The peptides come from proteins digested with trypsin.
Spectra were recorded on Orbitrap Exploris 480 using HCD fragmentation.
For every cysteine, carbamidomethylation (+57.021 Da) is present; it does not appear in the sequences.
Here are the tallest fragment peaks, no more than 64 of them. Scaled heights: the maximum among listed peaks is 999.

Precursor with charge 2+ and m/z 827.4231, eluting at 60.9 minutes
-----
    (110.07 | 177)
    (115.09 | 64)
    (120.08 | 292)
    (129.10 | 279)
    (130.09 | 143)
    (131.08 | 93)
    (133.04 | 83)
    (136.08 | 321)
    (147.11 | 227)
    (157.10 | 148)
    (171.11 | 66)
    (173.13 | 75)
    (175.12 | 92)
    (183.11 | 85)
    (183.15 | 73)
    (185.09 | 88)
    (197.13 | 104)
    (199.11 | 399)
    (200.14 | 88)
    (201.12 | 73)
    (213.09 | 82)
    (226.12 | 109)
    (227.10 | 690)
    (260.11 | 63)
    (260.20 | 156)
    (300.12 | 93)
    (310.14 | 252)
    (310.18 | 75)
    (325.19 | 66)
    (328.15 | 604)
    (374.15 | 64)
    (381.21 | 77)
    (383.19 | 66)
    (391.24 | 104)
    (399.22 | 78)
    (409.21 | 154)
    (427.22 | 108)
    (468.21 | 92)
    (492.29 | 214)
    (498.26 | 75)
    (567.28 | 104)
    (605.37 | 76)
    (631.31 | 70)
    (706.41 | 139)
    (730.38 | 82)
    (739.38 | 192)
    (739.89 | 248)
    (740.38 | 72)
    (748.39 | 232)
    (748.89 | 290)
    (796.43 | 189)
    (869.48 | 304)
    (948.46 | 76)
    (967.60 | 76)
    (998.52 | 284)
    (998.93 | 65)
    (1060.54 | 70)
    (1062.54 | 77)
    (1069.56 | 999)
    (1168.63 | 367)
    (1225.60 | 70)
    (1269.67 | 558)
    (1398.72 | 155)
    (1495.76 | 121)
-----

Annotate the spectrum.
- y1, 147.11
- y2, 260.20
- y3, 391.24
- y4, 492.29
- y5, 605.37
- y6, 706.41
- y7, 869.48
- y8, 998.52
- y9, 1069.56
- y10, 1168.63
- y11, 1269.67
- y12, 1398.72
- y13, 1495.76
- y13(2+), 748.39
- y1-H2O, 129.10
- y1-NH3, 130.09
- y13-H2O(2+), 739.38
- b5-H2O, 468.21
- b6-H2O, 567.28
- a2, 131.08
- int. SP-CO, 157.10
- int. VA, 171.11
- int. TV-CO, 173.13
- int. TV-H2O, 183.11
- int. SP, 185.09
- int. PE-CO, 199.11
- int. TV, 201.12
- int. PE, 227.10
- int. PET-H2O, 310.14
- int. PET, 328.15
- int. PETV, 427.22
- int. PETVA, 498.26
- Imm-Y, 136.08
- y13-H2O(2+) isotope, 739.89
- y13(2+) isotope, 748.89

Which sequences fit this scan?
ASPETVAEYTLTMLK (99%)

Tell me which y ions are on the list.
y1, y2, y3, y4, y5, y6, y7, y8, y9, y10, y11, y12 and y13.

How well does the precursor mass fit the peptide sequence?
A theoretical m/z of 827.4238 puts the error at -0.9 ppm.

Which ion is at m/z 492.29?
m/z: 492.29 | Ion: y4 | Description: the last 4 residues (TMLK), charge 1+